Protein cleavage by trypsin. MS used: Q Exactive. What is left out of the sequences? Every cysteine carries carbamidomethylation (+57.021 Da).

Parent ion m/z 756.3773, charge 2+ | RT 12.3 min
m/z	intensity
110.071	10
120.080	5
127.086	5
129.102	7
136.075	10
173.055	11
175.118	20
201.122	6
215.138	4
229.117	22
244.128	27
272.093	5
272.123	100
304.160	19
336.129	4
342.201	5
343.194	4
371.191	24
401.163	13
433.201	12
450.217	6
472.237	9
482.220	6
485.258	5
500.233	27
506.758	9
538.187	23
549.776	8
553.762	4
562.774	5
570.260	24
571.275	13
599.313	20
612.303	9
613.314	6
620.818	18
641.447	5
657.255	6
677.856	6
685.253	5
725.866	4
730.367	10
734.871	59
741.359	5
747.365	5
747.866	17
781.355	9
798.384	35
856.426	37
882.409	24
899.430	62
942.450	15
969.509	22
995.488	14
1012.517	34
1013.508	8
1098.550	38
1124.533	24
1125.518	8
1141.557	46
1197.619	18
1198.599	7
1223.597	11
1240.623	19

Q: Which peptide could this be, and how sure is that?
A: DGVVEITGK[+43.0058]HEER, fairly high, 90%

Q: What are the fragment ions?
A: 175.118: y1, 304.160: y2, 433.201: y3, 570.260: y4, 741.359: y5, 798.384: y6, 899.430: y7, 450.217: y7++, 1012.517: y8, 506.758: y8++, 1141.557: y9, 571.275: y9++, 1240.623: y10, 620.818: y10++, 173.055: b2, 272.123: b3, 371.191: b4, 500.233: b5, 613.314: b6, 781.355: y6-NH3, 882.409: y7-NH3, 995.488: y8-NH3, 1124.533: y9-NH3, 562.774: y9-NH3++, 1223.597: y10-NH3, 612.303: y10-NH3++, 482.220: b5-H2O, 244.128: a3, 343.194: a4, 472.237: a5, 747.365: parent-H2O++, 747.866: parent-NH3++, 201.122: int. VE-CO, 215.138: int. IT, 229.117: int. VE, 342.201: int. VEI, 110.071: immonium H

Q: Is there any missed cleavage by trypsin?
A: Zero missed sites.

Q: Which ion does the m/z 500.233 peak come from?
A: mz=500.233; ion=b5; description=the first 5 residues (DGVVE), charge 1+